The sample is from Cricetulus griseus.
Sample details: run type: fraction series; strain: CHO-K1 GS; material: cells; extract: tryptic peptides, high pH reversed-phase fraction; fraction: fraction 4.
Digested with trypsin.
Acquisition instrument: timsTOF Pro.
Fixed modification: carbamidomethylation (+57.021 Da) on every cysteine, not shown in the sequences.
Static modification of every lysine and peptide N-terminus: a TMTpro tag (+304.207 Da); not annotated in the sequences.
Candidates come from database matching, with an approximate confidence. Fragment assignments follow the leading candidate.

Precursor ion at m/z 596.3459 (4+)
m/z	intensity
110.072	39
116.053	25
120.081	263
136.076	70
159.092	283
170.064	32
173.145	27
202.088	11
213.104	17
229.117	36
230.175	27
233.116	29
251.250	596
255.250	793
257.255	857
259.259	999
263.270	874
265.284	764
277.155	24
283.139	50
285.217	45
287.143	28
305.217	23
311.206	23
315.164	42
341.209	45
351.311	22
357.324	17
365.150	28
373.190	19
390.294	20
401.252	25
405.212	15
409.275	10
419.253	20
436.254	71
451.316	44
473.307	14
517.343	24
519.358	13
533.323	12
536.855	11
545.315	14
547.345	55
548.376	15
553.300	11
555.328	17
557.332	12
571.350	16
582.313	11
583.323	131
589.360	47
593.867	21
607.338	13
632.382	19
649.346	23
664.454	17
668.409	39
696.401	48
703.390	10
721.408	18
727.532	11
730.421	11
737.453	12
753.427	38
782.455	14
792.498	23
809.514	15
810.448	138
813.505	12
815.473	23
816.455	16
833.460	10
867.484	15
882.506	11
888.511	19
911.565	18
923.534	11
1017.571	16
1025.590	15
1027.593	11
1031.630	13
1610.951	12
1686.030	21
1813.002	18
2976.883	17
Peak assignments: 451.32 -> y1 +K | 593.87 -> y5^2 | 730.42 -> y7^2 +SW | 815.47 -> y9^2 +GL | 436.25 -> b1 +M | 583.32 -> b2 +F | 696.40 -> b3 +I | 753.43 -> b4 +G | 810.45 -> b5 +G | 923.53 -> b6 +L | 555.33 -> a2 | 668.41 -> a3 | 782.46 -> a5 | 120.08 -> imm. F | 159.09 -> imm. W
Possible peptides:
#1 MFIGGLSWDTSKK (secure)
Elemental formula: C91[13C]21H179N19[15N]6O28S
Bond coverage: 8 of 12
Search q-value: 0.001
Observed mass: 2381.354 Da